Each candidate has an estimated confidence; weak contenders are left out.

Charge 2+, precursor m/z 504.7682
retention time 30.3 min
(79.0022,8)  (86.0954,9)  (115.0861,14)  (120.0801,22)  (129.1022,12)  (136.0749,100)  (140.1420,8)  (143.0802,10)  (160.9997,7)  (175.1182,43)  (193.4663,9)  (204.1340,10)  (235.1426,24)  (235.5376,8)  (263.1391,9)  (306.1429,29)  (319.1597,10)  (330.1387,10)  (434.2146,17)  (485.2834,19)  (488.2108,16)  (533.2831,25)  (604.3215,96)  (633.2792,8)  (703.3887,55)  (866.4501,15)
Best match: AAYVAVMQR
Assignment confidence: very strong, 99%
Formula: C44H73N13O12S | Calculated mass: 1007.5222 Da | Error: -0.4 ppm | Cleavages seen: 6 of 8 | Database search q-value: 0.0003 | Observed mass: 1007.522 Da
Peak annotations:
a2: 115.0861
immonium Y: 136.0749
b2: 143.0802
y1: 175.1182
internal YV-CO: 235.1426
internal YV: 263.1391
b3: 306.1429
y3: 434.2146
y4: 533.2831
y5: 604.3215
y6: 703.3887
y7: 866.4501

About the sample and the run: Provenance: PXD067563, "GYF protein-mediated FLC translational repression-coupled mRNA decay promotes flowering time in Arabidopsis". Taxon: Arabidopsis thaliana. Sample details: material: seedlings; time: 1 week old; genotype: wild type; treatment: GFP-Trap pull-down; extract: GFP-Trap immunoprecipitate, on-bead digest. Protein cleavage by trypsin. Recorded with HCD fragmentation (instrument: Orbitrap Eclipse).